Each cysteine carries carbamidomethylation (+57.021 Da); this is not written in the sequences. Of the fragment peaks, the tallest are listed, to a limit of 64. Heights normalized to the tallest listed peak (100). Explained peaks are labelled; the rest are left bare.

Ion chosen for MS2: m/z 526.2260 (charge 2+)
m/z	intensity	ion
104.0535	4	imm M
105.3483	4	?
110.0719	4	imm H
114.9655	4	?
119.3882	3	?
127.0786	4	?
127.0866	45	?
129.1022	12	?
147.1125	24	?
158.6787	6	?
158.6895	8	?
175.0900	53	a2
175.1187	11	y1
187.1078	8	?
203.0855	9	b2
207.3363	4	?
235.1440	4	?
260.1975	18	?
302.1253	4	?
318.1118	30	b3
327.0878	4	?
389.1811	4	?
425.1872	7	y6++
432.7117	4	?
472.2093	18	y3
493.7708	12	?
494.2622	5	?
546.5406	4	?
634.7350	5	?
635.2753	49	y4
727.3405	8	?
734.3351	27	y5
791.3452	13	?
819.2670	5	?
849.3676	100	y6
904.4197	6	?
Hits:
1. AMDVYCHR (very strong)
Elemental formula: C43H66N14O13S2
Precursor mass error: -0.1 ppm
Protein match: Acetate kinase (ackA, P0A6A5)
Species: Escherichia coli
Residues whose order the peaks leave open: A1-M2, C6-H7

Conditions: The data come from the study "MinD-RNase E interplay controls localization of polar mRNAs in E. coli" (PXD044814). Sample source (organism): Escherichia coli. Minicells purified and lysed; anti-GFP pull-down of MS2-GFP-bound mRNA-protein complexes; on-bead trypsin digestion, C18 stage tips; nano-UPLC (Easy-nLC1000) 240-min gradient on Q Exactive Plus, HCD; MaxQuant/Perseus analysis. Sample details: strain: chi1488 (minicell-producing); material: minicells (cell poles); extract: anti-GFP pull-down of MS2-GFP-bound RNA, on-bead tryptic digest. Cleaved with trypsin. Acquired on Q Exactive Plus. These are deconvoluted peaks, so an ion of higher charge, the precursor included, can appear at its 1+ m/z.